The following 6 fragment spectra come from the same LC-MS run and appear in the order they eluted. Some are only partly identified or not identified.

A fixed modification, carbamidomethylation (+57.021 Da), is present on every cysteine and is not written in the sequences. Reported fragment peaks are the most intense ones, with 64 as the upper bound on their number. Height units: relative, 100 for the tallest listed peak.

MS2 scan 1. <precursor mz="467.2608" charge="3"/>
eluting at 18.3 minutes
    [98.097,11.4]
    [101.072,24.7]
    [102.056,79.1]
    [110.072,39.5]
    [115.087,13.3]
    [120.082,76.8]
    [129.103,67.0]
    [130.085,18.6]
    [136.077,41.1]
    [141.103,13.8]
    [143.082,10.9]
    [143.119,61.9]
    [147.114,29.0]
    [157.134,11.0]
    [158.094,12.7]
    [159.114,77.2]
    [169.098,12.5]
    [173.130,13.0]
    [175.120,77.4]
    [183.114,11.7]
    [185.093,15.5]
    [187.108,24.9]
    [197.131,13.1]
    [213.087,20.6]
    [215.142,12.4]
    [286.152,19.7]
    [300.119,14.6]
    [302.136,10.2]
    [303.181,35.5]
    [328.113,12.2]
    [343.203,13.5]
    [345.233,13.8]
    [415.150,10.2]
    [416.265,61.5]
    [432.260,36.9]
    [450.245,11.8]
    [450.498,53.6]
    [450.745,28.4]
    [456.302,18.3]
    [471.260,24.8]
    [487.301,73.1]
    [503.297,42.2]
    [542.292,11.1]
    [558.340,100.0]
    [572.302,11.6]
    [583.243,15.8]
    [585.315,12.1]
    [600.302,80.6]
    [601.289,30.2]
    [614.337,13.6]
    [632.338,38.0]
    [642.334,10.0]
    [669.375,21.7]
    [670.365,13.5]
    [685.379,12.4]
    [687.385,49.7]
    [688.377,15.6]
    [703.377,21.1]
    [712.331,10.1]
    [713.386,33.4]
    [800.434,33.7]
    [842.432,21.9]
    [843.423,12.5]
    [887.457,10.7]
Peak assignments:
ion	m/z
y1	175.120
y2	303.181
y3	416.265
y4	487.301
y5	558.340
y6	687.385
b4	471.260
b5	600.302
b6	713.386
b7	842.432
y1-NH3	158.094
y2-NH3	286.152
y6-H2O	669.375
y6-NH3	670.365
b2-NH3	197.131
Imm-Q	101.072
Imm-E	102.056
Best match: AK(+14.02)QEELEAALQR - 0.55; or AKQE(+14.02)ELEAALQR - 0.30

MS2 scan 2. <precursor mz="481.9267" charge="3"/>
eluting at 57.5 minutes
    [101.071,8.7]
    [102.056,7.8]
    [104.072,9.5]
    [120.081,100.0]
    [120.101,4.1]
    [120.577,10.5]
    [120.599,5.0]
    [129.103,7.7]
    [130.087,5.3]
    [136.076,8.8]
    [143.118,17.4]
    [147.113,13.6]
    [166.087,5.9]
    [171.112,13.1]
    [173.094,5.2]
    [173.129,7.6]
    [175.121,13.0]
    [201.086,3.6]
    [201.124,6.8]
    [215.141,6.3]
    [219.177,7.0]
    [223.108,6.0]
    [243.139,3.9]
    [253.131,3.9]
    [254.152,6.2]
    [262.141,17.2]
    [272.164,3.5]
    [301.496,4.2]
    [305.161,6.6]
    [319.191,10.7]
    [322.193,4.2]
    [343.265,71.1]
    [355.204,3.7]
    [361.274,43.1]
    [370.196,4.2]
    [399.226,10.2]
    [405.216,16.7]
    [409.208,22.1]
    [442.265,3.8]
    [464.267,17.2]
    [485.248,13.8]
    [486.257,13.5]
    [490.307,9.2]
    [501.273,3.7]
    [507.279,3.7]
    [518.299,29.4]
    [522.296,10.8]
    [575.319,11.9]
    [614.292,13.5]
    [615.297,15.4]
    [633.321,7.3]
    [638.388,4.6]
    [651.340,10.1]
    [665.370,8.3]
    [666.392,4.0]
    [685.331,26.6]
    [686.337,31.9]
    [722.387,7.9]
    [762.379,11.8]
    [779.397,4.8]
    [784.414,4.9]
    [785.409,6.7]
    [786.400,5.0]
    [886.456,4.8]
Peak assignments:
ion	m/z
y1	147.113
y2	262.141
y3	409.208
y4	522.296
y5	651.340
y6	779.397
b3	405.216
b4	518.299
b5	665.370
y1-H2O	129.103
y1-NH3	130.087
y6-NH3	762.379
b4-NH3	501.273
a4	490.307
parent++	722.387
Imm-Q	101.071
Imm-E	102.056
Imm-F	120.081
Best match: FK(+14.02)DIFQEIFDK - 0.70; or FKD(+14.02)IFQEIFDK - 0.20

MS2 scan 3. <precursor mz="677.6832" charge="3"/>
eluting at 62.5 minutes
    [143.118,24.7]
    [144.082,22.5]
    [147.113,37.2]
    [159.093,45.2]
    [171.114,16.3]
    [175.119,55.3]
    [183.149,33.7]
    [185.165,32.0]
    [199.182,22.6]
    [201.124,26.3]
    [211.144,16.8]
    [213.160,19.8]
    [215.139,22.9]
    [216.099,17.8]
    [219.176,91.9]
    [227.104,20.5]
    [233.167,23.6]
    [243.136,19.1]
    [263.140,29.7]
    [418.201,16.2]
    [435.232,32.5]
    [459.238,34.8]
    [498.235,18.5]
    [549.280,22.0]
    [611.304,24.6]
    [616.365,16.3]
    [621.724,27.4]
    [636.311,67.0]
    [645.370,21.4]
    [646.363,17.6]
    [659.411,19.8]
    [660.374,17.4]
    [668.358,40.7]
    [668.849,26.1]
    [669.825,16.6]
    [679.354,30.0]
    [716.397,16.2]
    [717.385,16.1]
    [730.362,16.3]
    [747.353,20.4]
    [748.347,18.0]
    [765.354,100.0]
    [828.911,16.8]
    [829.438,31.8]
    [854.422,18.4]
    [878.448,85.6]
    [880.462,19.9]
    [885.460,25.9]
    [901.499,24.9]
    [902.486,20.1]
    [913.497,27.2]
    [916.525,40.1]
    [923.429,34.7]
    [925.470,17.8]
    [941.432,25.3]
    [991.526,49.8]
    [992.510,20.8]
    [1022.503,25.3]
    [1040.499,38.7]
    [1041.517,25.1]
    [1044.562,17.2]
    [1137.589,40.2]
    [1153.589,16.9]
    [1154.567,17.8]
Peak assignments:
ion	m/z
y1	175.119
y3	435.232
y4	549.280
y5	636.311
y6	765.354
y7	878.448
y8	991.526
y15++	880.462
b5	611.304
b8	941.432
b9	1040.499
b10	1153.589
y3-NH3	418.201
y6-H2O	747.353
b8-H2O	923.429
b9-H2O	1022.503
Imm-W	159.093
Best match: K(+27.99)DPELWGSVLLESNPYR - 0.35; or (+27.99)-KDPELWGSVLLESNPYR - 0.30

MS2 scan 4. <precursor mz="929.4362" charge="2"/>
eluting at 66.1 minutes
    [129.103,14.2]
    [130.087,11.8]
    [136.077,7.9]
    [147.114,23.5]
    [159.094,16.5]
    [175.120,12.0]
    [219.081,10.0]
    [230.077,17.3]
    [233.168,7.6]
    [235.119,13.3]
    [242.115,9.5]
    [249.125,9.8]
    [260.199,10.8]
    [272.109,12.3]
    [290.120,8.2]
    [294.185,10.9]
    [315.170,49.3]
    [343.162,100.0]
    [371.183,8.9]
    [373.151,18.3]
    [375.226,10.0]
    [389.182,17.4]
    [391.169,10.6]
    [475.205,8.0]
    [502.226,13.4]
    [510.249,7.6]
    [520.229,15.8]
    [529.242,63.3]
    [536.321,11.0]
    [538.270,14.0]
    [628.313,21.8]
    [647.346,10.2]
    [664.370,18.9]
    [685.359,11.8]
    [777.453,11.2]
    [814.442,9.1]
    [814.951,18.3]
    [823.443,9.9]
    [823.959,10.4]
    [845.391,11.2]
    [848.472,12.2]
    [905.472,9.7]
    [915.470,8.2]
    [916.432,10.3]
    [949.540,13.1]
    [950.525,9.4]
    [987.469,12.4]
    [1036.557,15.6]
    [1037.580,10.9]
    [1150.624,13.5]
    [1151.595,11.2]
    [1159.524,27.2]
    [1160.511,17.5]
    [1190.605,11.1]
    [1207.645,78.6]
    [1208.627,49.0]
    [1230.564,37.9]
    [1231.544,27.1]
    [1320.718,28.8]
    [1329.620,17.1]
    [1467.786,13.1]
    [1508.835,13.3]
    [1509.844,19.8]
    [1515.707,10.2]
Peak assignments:
ion	m/z
y1	147.114
y2	260.199
y3	375.226
y5	685.359
y6	845.391
y7	916.432
y8	987.469
y10	1159.524
y11	1230.564
y12	1329.620
y13	1515.707
b2	230.077
b3	343.162
b4	529.242
b5	628.313
y1-H2O	129.103
y1-NH3	130.087
a3	315.170
Imm-Y	136.077
Imm-W	159.094
Best match: (+27.99)-SNIWVAGDAACFYDIK - 0.90

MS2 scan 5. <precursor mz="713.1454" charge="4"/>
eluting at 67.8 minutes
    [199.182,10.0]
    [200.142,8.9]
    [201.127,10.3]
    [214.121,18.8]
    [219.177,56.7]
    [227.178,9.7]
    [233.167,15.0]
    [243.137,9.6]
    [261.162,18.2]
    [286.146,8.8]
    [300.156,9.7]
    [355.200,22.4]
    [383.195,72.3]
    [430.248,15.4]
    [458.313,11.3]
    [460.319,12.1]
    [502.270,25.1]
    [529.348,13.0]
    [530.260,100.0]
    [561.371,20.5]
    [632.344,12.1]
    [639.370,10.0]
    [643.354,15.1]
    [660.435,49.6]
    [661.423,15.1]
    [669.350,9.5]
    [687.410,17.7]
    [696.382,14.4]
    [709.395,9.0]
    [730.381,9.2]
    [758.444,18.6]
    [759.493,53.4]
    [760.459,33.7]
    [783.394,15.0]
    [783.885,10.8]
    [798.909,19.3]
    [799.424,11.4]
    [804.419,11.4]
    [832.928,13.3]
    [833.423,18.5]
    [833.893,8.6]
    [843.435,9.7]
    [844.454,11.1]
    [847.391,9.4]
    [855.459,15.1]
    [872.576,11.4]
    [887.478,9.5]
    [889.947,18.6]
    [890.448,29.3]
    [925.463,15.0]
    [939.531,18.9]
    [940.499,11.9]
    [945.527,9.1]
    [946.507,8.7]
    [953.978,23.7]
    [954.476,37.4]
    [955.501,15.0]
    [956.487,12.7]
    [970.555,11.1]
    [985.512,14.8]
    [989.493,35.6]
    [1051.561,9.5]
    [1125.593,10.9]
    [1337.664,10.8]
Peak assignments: no assignments
Best match: no reliable match

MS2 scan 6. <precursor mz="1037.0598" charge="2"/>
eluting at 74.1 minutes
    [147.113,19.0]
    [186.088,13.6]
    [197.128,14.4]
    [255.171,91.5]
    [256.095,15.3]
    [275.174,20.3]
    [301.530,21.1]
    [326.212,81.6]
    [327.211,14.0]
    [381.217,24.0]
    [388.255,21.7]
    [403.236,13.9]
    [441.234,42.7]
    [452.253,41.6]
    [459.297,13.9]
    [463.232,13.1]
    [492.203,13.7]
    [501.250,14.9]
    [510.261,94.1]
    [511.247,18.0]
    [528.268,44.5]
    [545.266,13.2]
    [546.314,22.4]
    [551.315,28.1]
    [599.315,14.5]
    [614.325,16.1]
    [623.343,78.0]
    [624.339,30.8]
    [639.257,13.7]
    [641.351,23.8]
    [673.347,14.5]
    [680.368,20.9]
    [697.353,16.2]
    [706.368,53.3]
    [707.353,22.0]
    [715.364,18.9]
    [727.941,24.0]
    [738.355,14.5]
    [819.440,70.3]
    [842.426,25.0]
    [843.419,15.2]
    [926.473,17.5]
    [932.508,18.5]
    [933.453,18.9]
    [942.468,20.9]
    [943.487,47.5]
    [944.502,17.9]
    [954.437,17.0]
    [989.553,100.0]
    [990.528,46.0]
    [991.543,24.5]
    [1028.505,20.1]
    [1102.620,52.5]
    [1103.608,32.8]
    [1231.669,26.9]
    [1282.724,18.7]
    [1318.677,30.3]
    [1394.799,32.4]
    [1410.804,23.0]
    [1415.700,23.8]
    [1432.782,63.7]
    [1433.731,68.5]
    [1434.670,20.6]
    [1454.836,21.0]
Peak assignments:
ion	m/z
y1	147.113
y2	275.174
y3	388.255
y4	459.297
y5	546.314
y6	706.368
y7	819.440
y8	932.508
y9	989.553
y10	1102.620
y11	1231.669
y12	1318.677
b2	255.171
b3	326.212
b4	441.234
b5	528.268
b6	641.351
b8	842.426
y13-NH3	1415.700
b5-H2O	510.261
b6-H2O	623.343
b7-NH3	738.355
b9-NH3	954.437
Best match: (+27.99)-ILADSINSEIGILCSALQK - 0.90

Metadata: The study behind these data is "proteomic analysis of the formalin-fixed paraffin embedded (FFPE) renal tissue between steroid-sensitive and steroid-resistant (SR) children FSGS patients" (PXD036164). Sample source (organism): Homo sapiens. Experimental condition: material: kidney biopsy, formalin-fixed paraffin-embedded; clinical group: focal segmental glomerulosclerosis (children). Enzyme used for proteolysis: trypsin. Data were collected with HCD fragmentation on Q Exactive HF.